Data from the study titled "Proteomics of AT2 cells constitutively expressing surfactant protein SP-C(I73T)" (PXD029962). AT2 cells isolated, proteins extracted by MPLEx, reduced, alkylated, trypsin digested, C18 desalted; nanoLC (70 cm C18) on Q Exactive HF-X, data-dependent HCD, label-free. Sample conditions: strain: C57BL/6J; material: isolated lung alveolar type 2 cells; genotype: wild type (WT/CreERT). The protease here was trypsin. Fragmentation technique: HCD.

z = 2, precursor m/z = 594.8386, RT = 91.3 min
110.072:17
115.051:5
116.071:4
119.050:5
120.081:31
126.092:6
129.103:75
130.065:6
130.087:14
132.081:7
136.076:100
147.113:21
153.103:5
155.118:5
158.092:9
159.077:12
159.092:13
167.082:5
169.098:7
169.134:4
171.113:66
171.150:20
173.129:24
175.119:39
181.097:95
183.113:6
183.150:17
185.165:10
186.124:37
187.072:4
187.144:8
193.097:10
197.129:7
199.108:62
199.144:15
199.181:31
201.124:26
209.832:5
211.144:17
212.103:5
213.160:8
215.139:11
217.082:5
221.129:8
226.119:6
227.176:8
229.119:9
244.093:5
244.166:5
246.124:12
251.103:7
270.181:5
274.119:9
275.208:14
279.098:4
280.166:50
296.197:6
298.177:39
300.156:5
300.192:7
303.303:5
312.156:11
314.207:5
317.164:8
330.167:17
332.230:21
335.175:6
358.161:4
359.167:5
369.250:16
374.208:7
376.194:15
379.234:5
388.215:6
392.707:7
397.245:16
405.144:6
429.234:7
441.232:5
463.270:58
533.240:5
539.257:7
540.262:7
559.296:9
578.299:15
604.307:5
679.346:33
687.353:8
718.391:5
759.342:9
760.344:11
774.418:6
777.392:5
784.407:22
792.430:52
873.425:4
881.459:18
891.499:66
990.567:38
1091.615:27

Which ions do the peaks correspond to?
147.113 y1; 275.208 y2; 332.230 y3; 463.270 y4; 578.299 y5; 679.346 y6; 792.430 y7; 891.499 y8; 990.567 y9; 1091.615 y10; 199.108 b2; 298.177 b3; 397.245 b4; 129.103 y1-H2O; 130.087 y1-NH3; 774.418 y7-H2O; 181.097 b2-H2O; 280.166 b3-H2O; 379.234 b4-H2O; 171.113 a2; 270.181 a3; 369.250 a4; 171.150 internal-VV-CO; 173.129 internal-TV-CO; 183.113 internal-TV-H2O; 185.165 internal-VL-CO; 186.124 internal-GK; 187.144 internal-LT-CO; 197.129 internal-LT-H2O; 199.144 internal-VV; 201.124 internal-TV; 213.160 internal-VL; 215.139 internal-LT; 217.082 internal-TD; 296.197 internal-VLT-H2O; 300.192 internal-TVV; 312.156 internal-LTD-H2O; 314.207 internal-VLT; 317.164 internal-MGK; 330.167 internal-LTD; 405.144 internal-TDMG; 429.234 internal-VLTD

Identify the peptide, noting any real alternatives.
  PTVVLTDMGKK: confident, 99%

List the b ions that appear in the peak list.
b2, b3 and b4.

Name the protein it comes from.
Carbonyl reductase [NADPH] 2 (Cbr2, P08074), residues 179 to 189.

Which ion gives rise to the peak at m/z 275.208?
Peak at m/z 275.208, assigned y2: the last 2 residues (KK), charge 1+.

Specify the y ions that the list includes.
y1, y2, y3, y4, y5, y6, y7, y8, y9 and y10.